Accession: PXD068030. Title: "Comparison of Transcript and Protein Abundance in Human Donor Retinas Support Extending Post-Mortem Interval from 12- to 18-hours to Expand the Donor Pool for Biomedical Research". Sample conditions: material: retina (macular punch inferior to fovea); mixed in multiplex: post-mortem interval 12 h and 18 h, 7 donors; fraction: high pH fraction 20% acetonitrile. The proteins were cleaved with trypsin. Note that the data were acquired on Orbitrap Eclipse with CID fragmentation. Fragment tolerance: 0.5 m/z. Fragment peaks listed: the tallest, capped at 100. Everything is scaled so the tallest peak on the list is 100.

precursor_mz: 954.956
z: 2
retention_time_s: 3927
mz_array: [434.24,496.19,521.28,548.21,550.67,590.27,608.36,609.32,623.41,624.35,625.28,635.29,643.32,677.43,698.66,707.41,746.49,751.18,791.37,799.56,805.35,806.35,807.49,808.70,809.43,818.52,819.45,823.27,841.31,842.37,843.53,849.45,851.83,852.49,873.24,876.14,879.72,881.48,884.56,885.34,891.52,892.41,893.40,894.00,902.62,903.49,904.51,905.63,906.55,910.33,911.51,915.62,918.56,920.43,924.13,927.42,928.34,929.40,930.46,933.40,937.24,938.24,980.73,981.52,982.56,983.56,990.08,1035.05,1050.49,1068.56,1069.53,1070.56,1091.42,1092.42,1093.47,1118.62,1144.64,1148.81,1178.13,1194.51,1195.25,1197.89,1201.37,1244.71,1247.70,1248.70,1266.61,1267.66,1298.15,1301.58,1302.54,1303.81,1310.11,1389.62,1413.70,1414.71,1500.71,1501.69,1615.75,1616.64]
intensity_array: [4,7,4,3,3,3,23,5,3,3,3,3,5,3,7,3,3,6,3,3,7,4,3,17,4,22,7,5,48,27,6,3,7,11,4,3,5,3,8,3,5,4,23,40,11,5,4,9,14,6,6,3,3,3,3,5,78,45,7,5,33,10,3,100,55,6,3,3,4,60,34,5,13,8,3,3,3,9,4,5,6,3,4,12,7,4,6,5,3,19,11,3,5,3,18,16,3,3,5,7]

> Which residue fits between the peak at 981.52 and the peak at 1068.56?
The interval measures 87.04 and matches serine (S), residue mass 87.03.

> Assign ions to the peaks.
434.24 b_1
496.19 y_5
521.28 b_2
590.27 b_3-H2O
608.36 b_3
609.32 b_3 13C
625.28 y_6-H2O
643.32 y_6
677.43 a_4
818.52 b_5
819.45 b_5 13C
823.27 y_8-H2O
841.31 y_8
842.37 y_8 13C
910.33 y_9-H2O
928.34 y_9
929.40 y_9 13C
981.52 b_6
982.56 b_6 13C
1050.49 b_7-H2O
1068.56 b_7
1069.53 b_7 13C
1091.42 y_10
1092.42 y_10 13C
1266.61 b_9
1267.66 b_9 13C
1301.58 y_12
1302.54 y_12 13C
1413.70 b_10
1414.71 b_10 13C
1500.71 b_11
1501.69 b_11 13C
1615.75 b_12

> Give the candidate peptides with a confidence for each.
[TMTpro]-ESSPLYSPTFSDSTS
Probability correct: 0.99

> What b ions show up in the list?
b1, b2, b3, b5, b6, b7, b9, b10, b11 and b12.

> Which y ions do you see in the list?
y5, y6, y8, y9, y10 and y12.

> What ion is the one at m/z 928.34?
Peak m/z 928.34 -> y_9: the last 9 residues (SPTFSDSTS), charge 1+.